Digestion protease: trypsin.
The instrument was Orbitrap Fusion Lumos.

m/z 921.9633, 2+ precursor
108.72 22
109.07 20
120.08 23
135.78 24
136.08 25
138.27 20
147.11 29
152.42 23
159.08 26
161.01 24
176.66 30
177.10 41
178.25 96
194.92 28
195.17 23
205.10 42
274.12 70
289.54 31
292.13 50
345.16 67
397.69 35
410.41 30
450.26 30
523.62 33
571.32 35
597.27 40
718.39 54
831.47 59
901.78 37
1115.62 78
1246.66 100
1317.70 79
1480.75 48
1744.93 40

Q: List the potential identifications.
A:
1. GFSAYAMGNIIFSHLSK: confident, 99%

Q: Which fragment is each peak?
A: [(1246.66, "y_11"), (1317.70, "y_12"), (1115.62, "y_10"), (274.12, "b_3-H2O"), (345.16, "b_4-H2O"), (831.47, "y_7"), (718.39, "y_6"), (292.13, "b_3"), (1480.75, "y_13"), (205.10, "b_2"), (177.10, "a_2"), (597.27, "b_6"), (571.32, "y_5"), (147.11, "y_1"), (159.08, "SA internal"), (136.08, "immonium Y"), (120.08, "immonium F")]

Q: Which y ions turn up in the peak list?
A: y1, y5, y6, y7, y10, y11, y12 and y13.

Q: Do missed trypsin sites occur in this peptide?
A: Zero missed sites.

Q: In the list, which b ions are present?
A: b2, b3 and b6.

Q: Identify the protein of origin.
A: Type IX secretion system protein PorV domain-containing protein (CTI16_01665, A0AAJ3RIH1), residues 146 to 162 (shared; other genes: 1).